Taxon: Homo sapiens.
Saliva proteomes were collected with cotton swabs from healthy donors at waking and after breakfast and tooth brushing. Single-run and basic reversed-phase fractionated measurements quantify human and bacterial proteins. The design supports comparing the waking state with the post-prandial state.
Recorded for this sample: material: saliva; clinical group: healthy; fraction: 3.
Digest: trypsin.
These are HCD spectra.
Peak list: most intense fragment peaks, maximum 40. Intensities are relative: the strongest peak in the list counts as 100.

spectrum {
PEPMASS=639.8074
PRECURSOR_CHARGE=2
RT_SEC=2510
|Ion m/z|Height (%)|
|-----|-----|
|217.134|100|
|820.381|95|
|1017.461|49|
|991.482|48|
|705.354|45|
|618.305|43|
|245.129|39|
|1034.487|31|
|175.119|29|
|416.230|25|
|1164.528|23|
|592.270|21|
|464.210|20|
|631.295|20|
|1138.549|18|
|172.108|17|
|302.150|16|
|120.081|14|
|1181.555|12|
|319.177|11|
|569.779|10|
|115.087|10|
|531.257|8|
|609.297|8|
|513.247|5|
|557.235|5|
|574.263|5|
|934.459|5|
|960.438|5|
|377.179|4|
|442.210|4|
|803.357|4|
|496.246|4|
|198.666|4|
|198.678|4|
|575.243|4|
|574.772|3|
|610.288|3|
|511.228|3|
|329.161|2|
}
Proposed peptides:
1. PFGR[+0.9840]DLQSSDR, 99%
Mods: citrullination on R4
Molecular formula: C53H83N17O20
Calculated mass: 1277.6000 Da
Backbone bonds with an ion: 9 of 10
Protein: Glucose-6-phosphate 1-dehydrogenase (G6PD, P11413)
Protein's organism: Homo sapiens
Precursor neutral mass: 1277.600 Da
Order not fixed by the main ion series: S9-D10
Peaks accounted for: {"y1": 175.12, "y3": 377.18, "y4": 464.21, "y5": 592.27, "y6": 705.35, "y7": 820.38, "y9": 1034.49, "y10": 1181.56, "b2": 245.13, "b3": 302.15, "b5": 574.26, "y5-NH3": 575.24, "y7-NH3": 803.36, "y8-NH3": 960.44, "y9-NH3": 1017.46, "y10-NH3": 1164.53, "b4-NH3": 442.21, "b5-NH3": 557.24, "a2": 217.13, "precursor-NH3++": 631.30, "imm F": 120.08}